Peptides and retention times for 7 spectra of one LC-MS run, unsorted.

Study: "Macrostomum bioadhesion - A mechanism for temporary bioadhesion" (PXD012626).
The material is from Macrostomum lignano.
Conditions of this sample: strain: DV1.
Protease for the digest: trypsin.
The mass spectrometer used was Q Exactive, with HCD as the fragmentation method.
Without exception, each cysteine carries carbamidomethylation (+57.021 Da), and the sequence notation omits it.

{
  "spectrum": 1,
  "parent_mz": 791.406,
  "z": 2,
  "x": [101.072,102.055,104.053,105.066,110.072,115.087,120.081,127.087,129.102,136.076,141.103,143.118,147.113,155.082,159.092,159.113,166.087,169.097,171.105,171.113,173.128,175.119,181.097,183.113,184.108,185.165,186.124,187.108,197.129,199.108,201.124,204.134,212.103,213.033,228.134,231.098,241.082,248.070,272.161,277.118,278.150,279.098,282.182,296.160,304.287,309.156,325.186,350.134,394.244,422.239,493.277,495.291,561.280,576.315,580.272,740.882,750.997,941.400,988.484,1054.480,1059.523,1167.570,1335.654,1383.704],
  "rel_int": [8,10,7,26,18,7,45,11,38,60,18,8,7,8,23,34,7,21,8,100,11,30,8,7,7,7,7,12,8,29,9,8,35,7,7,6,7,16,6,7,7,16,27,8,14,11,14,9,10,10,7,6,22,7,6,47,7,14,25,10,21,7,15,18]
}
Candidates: {"TPPNLAGAALDEAWR": "99%"}
Fragment matches: 102.06 imm. E, 159.09 imm. W, 171.11 a2, 175.12 y1, 181.10 b2-H2O, 199.11 b2, 278.15 b3-H2O, 296.16 b3, 309.16 int(PPN), 325.19 int(PNL), 422.24 int(PPNL), 493.28 int(PPNLA), 561.28 y4, 576.32 b6-H2O, 740.88 y14²⁺, 988.48 y9, 1059.52 y10, 1383.70 y13
Retention time: 46.0 min

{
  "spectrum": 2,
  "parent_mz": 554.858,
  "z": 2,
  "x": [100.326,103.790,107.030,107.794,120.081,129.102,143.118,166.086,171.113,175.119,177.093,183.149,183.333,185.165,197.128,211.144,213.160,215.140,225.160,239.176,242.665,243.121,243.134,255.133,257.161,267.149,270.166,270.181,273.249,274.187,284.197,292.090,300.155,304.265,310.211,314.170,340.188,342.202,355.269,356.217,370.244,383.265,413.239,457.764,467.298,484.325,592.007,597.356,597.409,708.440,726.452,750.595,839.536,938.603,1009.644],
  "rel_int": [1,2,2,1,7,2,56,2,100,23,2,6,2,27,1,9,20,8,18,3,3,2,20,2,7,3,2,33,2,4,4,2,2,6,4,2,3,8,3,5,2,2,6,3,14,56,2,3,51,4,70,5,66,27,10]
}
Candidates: {"VAVLELPLVR": "99%"}
Fragment matches: 143.12 a2, 171.11 b2, 175.12 y1, 183.15 int(LP-CO), 185.17 int(VL-CO), 211.14 int(LP), 213.16 int(VL), 215.14 int(LE-CO), 243.13 int(LE), 257.16 y2-NH3, 270.18 b3, 274.19 y2, 284.20 int(AVL), 310.21 int(PLV), 340.19 int(ELP), 342.20 int(VLE), 355.27 a4, 356.22 int(LEL), 370.24 y3-NH3, 383.27 b4, 413.24 int(AVLE), 467.30 y4-NH3, 484.33 y4, 597.41 y5, 708.44 y6-H2O, 726.45 y6, 839.54 y7, 938.60 y8, 1009.64 y9
Retention time: 49.5 min

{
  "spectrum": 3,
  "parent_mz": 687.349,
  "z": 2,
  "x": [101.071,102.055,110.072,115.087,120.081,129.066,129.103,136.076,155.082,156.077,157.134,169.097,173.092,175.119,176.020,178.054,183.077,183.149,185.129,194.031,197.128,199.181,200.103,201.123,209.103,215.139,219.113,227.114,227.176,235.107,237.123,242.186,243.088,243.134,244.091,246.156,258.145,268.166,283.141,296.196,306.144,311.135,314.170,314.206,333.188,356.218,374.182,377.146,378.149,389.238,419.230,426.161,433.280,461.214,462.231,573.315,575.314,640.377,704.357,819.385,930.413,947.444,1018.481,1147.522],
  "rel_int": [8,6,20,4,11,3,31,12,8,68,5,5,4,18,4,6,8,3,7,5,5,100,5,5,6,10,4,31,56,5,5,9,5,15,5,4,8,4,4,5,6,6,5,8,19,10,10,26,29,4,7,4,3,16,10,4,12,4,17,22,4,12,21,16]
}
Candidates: {"LLEAQDELESAR": "99%"}
Fragment matches: 101.07 imm. Q, 102.06 imm. E, 175.12 y1, 199.18 a2, 227.18 b2, 246.16 y2, 314.17 int(LEA), 333.19 y3, 356.22 b3, 462.23 y4, 575.31 y5, 704.36 y6, 819.39 y7, 930.41 y8-NH3, 947.44 y8, 1018.48 y9, 1147.52 y10
Retention time: 32.0 min

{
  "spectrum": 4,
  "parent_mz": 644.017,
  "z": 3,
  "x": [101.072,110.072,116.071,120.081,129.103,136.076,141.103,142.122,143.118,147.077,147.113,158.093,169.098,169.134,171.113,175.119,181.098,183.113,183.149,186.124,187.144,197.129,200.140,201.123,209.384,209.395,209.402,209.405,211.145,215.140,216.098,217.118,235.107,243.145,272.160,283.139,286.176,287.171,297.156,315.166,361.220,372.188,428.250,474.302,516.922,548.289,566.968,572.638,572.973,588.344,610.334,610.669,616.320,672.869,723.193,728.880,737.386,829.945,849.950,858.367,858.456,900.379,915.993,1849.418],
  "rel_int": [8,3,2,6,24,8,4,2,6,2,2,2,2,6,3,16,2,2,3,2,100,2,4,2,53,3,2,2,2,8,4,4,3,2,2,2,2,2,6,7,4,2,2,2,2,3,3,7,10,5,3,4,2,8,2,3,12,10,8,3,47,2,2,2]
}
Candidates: {"TLGGKEIRQETENISVR": "99%"}
Fragment matches: 101.07 imm. Q, 143.12 int(LG-CO), 158.09 y1-NH3, 171.11 int(LG), 175.12 y1, 183.11 int(IS-H2O), 186.12 int(GK), 187.14 a2, 197.13 b2-H2O, 201.12 int(IS), 215.14 b2, 243.15 int(GGK), 272.16 b3, 297.16 int(GKE-H2O), 315.17 int(GKE), 361.22 y3, 372.19 int(GGKE), 428.25 b8²⁺, 474.30 y4, 548.29 b10-NH3²⁺, 572.64 y15³⁺, 572.97 y15³⁺ iso1, 588.34 y5, 610.33 y16³⁺, 610.67 y16³⁺ iso1, 616.32 y10²⁺, 672.87 y11²⁺, 728.88 b13²⁺, 737.39 y12²⁺, 829.95 y14²⁺, 849.95 y15-NH3²⁺, 858.46 y15²⁺
Retention time: 28.0 min

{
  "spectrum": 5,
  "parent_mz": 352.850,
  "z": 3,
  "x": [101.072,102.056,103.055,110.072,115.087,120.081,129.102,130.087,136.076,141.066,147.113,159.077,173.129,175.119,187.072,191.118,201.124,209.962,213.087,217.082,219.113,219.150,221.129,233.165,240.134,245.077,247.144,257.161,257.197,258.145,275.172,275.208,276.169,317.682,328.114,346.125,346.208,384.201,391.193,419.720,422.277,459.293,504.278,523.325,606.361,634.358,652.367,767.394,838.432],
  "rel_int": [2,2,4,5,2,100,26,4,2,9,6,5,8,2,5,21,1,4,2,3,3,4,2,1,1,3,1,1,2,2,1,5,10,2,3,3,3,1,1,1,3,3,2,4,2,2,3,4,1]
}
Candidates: {"AFADETFKK": "99%"}
Fragment matches: 102.06 imm. E, 120.08 imm. F, 129.10 y1-H2O, 130.09 y1-NH3, 147.11 y1, 159.08 int(AD-CO), 187.07 int(AD), 191.12 a2, 217.08 int(DE-CO), 219.11 b2, 245.08 int(DE), 257.20 y2-H2O, 275.21 y2, 276.17 int(FK), 317.68 y5-H2O²⁺, 328.11 int(DET-H2O), 346.13 int(DET), 384.20 y6²⁺, 419.72 y7²⁺, 422.28 y3, 523.33 y4, 634.36 y5-H2O, 652.37 y5, 767.39 y6, 838.43 y7
Retention time: 23.8 min

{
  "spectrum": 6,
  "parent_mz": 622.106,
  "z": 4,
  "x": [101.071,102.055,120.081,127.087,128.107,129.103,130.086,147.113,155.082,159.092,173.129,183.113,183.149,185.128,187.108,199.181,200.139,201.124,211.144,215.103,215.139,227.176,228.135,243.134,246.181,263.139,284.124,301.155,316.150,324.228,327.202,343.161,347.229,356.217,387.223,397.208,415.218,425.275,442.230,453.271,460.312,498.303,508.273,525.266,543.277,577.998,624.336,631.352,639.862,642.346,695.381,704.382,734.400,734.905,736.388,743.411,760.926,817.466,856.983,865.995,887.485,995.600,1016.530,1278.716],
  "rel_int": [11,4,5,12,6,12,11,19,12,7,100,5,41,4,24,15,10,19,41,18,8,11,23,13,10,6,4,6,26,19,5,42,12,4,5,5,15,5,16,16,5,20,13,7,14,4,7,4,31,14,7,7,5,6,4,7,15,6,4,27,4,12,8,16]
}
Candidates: {"SIDVQVLPLLEPADHREIITVK": "99%"}
Fragment matches: 101.07 imm. Q, 102.06 imm. E, 129.10 y1-H2O, 130.09 y1-NH3, 147.11 y1, 173.13 a2, 183.11 b2-H2O, 183.15 int(LP-CO), 187.11 int(DV-CO), 199.18 int(LL-CO), 200.14 int(VQ-CO), 201.12 b2, 211.14 int(LP), 215.10 int(DV), 215.14 int(IT), 227.18 int(LL), 228.14 int(VQ), 243.13 int(LE), 246.18 y2, 284.12 int(PAD), 316.15 b3, 324.23 int(LPL), 327.20 int(VQV), 343.16 int(DVQ), 347.23 y3, 356.22 int(LLE), 387.22 a4, 397.21 b4-H2O, 415.22 b4, 442.23 int(DVQV), 453.27 int(PLLE), 460.31 y4, 498.30 y8²⁺, 525.27 b5-H2O, 543.28 b5, 624.34 b6-H2O, 631.35 y11-NH3²⁺, 639.86 y11²⁺, 642.35 b6, 695.38 y12-H2O²⁺, 704.38 y12²⁺, 760.93 y13²⁺, 817.47 y14²⁺, 856.98 y15-H2O²⁺, 866.00 y15²⁺, 995.60 y8, 1278.72 y11
Retention time: 49.4 min

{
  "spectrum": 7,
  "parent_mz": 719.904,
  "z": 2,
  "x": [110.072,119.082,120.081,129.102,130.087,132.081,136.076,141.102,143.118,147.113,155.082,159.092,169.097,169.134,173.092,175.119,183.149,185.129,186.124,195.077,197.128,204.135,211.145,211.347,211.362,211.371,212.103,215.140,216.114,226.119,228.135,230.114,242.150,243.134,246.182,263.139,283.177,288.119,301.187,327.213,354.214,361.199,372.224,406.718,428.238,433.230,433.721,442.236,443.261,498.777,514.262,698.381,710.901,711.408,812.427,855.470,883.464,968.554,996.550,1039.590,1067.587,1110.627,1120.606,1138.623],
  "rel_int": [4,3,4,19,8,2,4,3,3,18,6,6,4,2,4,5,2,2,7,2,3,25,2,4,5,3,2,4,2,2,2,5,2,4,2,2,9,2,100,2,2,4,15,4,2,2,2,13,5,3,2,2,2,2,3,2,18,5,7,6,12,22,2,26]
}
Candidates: {"ELRDIANAIAAPGK": "99%"}
Fragment matches: 129.10 y1-H2O, 130.09 y1-NH3, 141.10 int(AP-CO), 147.11 y1, 155.08 int(PG), 169.10 int(AP), 185.13 int(IA), 186.12 y2-H2O, 204.14 y2, 215.14 a2, 226.12 int(APG), 243.13 b2, 283.18 y3-H2O, 301.19 y3, 354.21 y4-H2O, 372.22 y4, 406.72 b7²⁺, 433.23 b8-H2O²⁺, 433.72 b8-NH3²⁺, 442.24 b8²⁺, 443.26 y5, 498.78 b9²⁺, 514.26 b4, 698.38 b6, 710.90 precursor-H2O²⁺, 711.41 precursor-H2O²⁺ iso1, 812.43 b7, 855.47 a8, 883.46 b8, 968.55 a9, 996.55 b9, 1039.59 a10, 1067.59 b10, 1110.63 a11, 1120.61 b11-H2O, 1138.62 b11
Retention time: 34.7 min